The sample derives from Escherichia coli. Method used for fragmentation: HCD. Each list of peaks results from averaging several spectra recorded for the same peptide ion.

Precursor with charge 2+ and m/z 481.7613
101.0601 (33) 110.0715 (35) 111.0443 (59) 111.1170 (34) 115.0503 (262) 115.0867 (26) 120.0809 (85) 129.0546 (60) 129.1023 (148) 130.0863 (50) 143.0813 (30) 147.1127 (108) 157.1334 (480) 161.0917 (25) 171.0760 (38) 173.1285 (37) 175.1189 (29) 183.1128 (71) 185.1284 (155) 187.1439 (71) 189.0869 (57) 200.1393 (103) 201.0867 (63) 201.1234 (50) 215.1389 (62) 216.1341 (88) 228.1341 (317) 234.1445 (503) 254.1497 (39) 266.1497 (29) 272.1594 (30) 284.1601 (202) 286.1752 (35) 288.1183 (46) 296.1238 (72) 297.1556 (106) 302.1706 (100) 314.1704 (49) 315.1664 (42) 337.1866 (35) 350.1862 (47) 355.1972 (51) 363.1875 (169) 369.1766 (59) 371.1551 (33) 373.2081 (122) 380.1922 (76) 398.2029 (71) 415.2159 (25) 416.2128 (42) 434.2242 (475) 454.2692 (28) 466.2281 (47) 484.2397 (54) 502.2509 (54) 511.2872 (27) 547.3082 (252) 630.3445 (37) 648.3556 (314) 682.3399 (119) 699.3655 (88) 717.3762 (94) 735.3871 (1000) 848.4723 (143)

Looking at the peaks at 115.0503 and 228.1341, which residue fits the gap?
The spacing comes out at 113.0838. That corresponds to leucine or isoleucine (L/I), residue mass 113.0841.

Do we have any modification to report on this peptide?
Yes, list carbamylation on the N-terminus.

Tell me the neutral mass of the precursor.
The expression (m/z − 1.00728) × 2 evaluates to 961.508 Da.

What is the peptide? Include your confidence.
[+43.0058]-AISTIAESK (99%)

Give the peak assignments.
147.1127	y1
234.1445	y2
363.1875	y3
434.2242	y4
547.3082	y5
648.3556	y6
735.3871	y7
848.4723	y8
115.0503	b1
228.1341	b2
315.1664	b3
416.2128	b4
129.1023	y1-H2O
130.0863	y1-NH3
216.1341	y2-H2O
630.3445	y6-H2O
717.3762	y7-H2O
297.1556	b3-H2O
398.2029	b4-H2O
511.2872	b5-H2O
200.1393	a2
157.1334	internal IA-CO
161.0917	internal ST-CO
171.0760	internal ST-H2O
173.1285	internal IS-CO
183.1128	internal IS-H2O
185.1284	internal IA
187.1439	internal TI-CO
189.0869	internal ST
201.0867	internal AE
201.1234	internal IS
215.1389	internal TI
284.1601	internal IST-H2O
286.1752	internal TIA
288.1183	internal AES
302.1706	internal IST
314.1704	internal IAE
373.2081	internal STIA
415.2159	internal TIAE

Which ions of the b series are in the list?
b1, b2, b3 and b4.